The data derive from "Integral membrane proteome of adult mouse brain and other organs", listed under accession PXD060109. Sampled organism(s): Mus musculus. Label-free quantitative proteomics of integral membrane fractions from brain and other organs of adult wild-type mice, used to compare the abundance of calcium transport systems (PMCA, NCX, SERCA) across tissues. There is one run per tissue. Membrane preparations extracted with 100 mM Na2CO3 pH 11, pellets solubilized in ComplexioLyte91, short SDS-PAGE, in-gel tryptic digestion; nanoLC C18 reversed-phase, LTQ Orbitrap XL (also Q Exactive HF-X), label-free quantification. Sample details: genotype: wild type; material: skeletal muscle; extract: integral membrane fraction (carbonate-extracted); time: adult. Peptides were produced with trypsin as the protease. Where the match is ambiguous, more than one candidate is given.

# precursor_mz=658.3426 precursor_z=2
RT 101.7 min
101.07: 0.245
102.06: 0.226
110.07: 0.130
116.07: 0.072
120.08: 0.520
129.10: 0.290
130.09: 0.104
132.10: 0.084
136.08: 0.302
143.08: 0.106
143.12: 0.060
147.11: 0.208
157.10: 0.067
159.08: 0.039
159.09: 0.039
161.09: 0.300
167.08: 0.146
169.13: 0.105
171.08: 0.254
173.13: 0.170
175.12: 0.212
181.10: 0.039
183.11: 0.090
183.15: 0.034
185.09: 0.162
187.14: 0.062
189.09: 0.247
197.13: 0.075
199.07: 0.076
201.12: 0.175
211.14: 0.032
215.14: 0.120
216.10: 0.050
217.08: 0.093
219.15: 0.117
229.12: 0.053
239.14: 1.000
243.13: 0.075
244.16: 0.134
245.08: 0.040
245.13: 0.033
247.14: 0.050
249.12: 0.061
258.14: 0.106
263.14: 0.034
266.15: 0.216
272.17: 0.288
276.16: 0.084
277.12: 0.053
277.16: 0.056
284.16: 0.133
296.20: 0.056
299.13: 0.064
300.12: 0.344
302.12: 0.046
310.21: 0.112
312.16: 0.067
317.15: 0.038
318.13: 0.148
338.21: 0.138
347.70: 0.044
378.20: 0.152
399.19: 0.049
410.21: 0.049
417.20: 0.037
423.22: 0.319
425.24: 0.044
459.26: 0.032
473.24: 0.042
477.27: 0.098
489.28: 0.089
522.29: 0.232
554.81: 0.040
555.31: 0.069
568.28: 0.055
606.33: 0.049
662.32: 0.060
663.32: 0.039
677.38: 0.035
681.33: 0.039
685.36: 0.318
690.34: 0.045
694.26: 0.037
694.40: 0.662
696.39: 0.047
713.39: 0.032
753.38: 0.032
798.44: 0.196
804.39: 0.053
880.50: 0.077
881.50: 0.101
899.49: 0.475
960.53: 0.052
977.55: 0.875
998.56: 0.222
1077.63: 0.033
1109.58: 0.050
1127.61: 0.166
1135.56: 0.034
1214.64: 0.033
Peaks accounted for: 102.06 -> immonium E | 120.08 -> immonium F | 129.10 -> y1-H2O | 130.09 -> y1-NH3 | 136.08 -> immonium Y | 147.11 -> y1 | 161.09 -> a2 | 171.08 -> b2-H2O | 189.09 -> b2 | 258.14 -> y2-H2O | 276.16 -> y2 | 300.12 -> b3-H2O | 318.13 -> b3 | 378.20 -> int(TLY) | 399.19 -> b4-H2O | 410.21 -> int(YVF) | 417.20 -> b4 | 423.22 -> y3 | 477.27 -> int(VTLY) | 522.29 -> y4 | 685.36 -> y5 | 798.44 -> y6 | 899.49 -> y7 | 998.56 -> y8 | 1109.58 -> y9-H2O | 1127.61 -> y9 | 1214.64 -> y10
Candidates, best first: {"TSQ[Deamidated]VTLYVFEK": 0.99}
Modified residues: deamidation on Q3
Chemical formula: C61H94N12O20
Theoretical neutral mass: 1314.6707 Da
Precursor mass error: -0.1 ppm
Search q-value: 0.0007
Stretches of unproven order: none